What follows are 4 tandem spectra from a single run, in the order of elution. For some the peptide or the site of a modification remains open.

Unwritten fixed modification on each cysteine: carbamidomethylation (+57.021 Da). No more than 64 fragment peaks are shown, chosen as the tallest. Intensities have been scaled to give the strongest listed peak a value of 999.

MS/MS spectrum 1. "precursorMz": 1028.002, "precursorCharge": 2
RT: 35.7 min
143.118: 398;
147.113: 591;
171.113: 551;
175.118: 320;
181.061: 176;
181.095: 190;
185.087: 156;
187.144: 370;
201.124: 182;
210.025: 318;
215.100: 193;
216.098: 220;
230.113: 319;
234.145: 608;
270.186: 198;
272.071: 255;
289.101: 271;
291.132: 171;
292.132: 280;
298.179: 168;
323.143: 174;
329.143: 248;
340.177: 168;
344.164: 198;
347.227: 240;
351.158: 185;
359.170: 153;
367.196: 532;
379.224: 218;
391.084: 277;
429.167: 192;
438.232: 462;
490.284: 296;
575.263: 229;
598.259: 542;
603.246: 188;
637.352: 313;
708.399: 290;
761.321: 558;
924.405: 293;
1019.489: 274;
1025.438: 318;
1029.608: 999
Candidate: GIVDQSQQAYQEAFE(+14.02)ISK, probability 0.40; else other, probability 0.60
Measured neutral mass: 2053.989 Da
Assigned peaks: [(147.113, "y1"), (234.145, "y2"), (347.227, "y3"), (490.284, "y4"), (637.352, "y5"), (708.399, "y6"), (171.113, "b2"), (270.186, "b3"), (367.196, "b4-H2O"), (143.118, "a2"), (1019.489, "parent-NH3^2"), (329.143, "int(QEA)")]

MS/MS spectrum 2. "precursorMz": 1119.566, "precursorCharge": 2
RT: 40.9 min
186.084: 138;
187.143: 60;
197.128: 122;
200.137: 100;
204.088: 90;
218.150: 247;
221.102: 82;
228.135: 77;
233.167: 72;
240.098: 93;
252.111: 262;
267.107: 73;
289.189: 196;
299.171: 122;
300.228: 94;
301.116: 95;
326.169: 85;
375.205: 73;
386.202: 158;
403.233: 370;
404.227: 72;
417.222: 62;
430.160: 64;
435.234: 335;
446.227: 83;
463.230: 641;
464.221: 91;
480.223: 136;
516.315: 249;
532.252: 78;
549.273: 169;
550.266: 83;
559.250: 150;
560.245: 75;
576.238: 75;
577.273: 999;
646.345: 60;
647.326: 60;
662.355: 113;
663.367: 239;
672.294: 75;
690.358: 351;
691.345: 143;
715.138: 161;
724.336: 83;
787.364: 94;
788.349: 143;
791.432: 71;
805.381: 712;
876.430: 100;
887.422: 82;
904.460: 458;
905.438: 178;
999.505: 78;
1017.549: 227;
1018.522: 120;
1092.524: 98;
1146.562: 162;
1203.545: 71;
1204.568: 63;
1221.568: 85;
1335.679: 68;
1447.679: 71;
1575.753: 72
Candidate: (+26.02)-LGEHNINVLEGNEQFVNSAK, probability 0.40; else other, probability 0.60
Measured neutral mass: 2237.117 Da
Assigned peaks: [(218.150, "y2"), (197.128, "b2"), (326.169, "b3"), (463.230, "b4"), (577.273, "b5"), (690.358, "b6"), (904.460, "y8-H2O"), (905.438, "y8-NH3"), (1204.568, "y11-H2O"), (560.245, "b5-NH3"), (435.234, "a4"), (301.116, "int(EGN)"), (375.205, "int(QFV)"), (430.160, "int(EGNE)")]

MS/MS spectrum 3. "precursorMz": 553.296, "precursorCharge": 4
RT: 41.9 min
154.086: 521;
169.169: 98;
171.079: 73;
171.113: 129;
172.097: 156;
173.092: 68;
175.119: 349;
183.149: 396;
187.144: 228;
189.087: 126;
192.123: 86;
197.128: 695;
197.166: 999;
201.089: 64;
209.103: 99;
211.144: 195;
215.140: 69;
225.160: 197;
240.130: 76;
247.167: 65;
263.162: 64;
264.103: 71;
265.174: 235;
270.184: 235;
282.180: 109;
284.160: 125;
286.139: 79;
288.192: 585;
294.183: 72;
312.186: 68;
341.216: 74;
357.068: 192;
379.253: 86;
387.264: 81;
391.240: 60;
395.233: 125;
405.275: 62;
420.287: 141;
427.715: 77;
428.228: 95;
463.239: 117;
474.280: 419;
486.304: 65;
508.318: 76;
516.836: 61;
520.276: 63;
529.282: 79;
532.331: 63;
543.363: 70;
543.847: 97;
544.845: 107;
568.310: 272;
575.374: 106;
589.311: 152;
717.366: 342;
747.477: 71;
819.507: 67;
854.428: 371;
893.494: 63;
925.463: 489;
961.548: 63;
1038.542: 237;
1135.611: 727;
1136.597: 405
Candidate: no confident match
Measured neutral mass: 2209.155 Da

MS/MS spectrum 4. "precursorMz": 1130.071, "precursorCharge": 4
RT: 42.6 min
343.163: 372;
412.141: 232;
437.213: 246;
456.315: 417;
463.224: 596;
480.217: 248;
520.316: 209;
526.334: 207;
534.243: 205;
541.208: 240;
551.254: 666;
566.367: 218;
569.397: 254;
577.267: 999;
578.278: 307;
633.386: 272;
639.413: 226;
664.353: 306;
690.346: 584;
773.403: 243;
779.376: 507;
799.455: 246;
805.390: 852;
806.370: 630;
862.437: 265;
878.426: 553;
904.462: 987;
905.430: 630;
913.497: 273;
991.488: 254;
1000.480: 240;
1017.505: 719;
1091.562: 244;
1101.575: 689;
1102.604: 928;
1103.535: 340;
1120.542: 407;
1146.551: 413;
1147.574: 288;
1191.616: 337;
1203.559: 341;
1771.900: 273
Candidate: (+26.02)-LGEHNIDVLEGNEQFINAAKIITHPNFNGNTLDNDIM(+15.99)LIK, probability 0.40; else other, probability 0.60
Measured neutral mass: 4516.255 Da
Assigned peaks: [(520.316, "y4"), (633.386, "y5"), (1191.616, "y10"), (463.224, "b4"), (577.267, "b5"), (690.346, "b6"), (805.390, "b7"), (904.462, "b8"), (1146.551, "b10"), (456.315, "y4-CH4SO"), (569.397, "y5-CH4SO"), (1000.480, "b9-NH3"), (779.376, "b14-NH3^2"), (480.217, "int(HNID)")]

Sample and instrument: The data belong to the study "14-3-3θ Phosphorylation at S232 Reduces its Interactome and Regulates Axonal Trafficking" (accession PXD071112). The sample analysed here came from Mus musculus. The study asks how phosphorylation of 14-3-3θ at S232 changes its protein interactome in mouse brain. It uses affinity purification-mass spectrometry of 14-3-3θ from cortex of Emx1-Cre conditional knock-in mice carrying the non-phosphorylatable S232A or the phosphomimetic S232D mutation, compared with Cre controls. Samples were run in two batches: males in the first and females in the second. Sample conditions: material: cerebral cortex; genotype: 14-3-3θ S232A knock-in; sex: female; time: 3 months of age; extract: anti-14-3-3θ immunoprecipitation. Proteins were cut into peptides with trypsin. The instrument in this experiment was LTQ Orbitrap Velos; ions were fragmented by HCD.